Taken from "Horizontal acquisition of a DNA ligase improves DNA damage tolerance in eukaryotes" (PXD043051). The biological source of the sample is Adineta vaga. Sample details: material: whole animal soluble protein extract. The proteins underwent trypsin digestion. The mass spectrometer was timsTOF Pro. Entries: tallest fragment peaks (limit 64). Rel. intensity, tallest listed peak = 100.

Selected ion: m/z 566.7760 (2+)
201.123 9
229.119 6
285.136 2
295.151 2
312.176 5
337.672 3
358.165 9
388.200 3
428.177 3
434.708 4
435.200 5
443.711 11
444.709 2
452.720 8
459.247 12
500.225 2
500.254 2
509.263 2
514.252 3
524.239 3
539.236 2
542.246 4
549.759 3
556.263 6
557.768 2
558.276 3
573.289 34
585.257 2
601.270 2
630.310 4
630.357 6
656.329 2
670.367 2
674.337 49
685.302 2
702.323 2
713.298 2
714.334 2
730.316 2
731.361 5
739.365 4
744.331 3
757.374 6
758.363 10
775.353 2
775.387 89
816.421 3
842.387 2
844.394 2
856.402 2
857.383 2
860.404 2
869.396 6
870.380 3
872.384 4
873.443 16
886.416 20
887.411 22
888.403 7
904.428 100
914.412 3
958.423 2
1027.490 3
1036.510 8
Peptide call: DIETTNFHR
Est. probability: 99%
Modified residues: none
Precursor mass error: +5.8 ppm
Explained intensity: 76%
Precursor neutral mass: 1131.537 Da
Assigned peaks: 904.428: y(7); 775.387: y(6); 674.337: y(5); 573.289: y(4); 887.411: y(7)-NH3; 886.416: y(7)-H2O; 459.247: y(3); 443.711: y(7)-H2O++; 758.363: y(6)-NH3; 358.165: b(3); 201.123: a(2); 452.720: y(7)++; 229.119: b(2); 556.263: y(4)-NH3; 757.374: y(6)-H2O; 312.176: y(2); 542.246: b(5)-H2O; 337.672: y(5)++; 388.200: y(6)++; 509.263: y(8)++; 557.768: parent-H2O++; 500.225: internal TNFH; 958.423: b(8); 500.254: y(8)-H2O++; 295.151: y(2)-NH3; 656.329: y(5)-H2O; 285.136: internal FH